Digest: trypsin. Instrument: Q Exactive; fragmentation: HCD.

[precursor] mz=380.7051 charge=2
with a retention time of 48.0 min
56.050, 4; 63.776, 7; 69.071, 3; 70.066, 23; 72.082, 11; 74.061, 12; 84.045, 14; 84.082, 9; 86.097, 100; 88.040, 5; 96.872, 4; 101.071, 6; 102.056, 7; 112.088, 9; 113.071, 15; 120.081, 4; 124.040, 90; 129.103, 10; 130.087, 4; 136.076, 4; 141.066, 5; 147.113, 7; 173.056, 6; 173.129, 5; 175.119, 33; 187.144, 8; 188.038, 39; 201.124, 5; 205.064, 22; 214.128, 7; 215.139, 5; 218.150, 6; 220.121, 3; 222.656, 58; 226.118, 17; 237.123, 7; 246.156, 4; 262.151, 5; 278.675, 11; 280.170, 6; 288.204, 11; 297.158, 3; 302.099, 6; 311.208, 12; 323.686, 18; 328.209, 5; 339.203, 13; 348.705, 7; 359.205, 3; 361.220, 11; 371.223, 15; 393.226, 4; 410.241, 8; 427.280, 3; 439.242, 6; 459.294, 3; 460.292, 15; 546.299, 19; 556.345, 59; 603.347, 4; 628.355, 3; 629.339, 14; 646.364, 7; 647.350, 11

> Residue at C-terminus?
Lysine, written K.

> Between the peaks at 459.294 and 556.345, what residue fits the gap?
The gap equals 97.051 and corresponds to proline (P), which has a residue mass of 97.053.

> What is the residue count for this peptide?
Residues: 8.

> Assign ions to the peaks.
y_1+ +K at 147.113, y_2+ +A at 218.150, y_5+ +GAI at 459.294, y_6+ +P at 556.345, y_6++ at 278.675, b_2+ +GM[+15.9949] at 205.064, y_1-H2O+ at 129.103, y_1-NH3+ at 130.087, y_2-NH3+ at 201.124, b_2-CH4SO+ at 141.066, p-CH4SO++ at 348.705, internal-PGA at 226.118, internal-PGAI at 339.203, internal-PGAIA at 410.241, immonium P at 70.066, immonium K-NH3 at 84.082, immonium L/I at 86.097

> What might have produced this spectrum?
GM[+15.9949]PGAIAK
Assignment confidence: 95%
Not ruled out: nothing close

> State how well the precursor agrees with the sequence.
Calculation gives m/z 380.7047, hence an error of +1.0 ppm.

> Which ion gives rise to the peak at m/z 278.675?
The signal at m/z 278.675 corresponds to y_6++, namely the last 6 residues (PGAIAK), charge 2+.

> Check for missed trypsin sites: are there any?
Zero missed sites.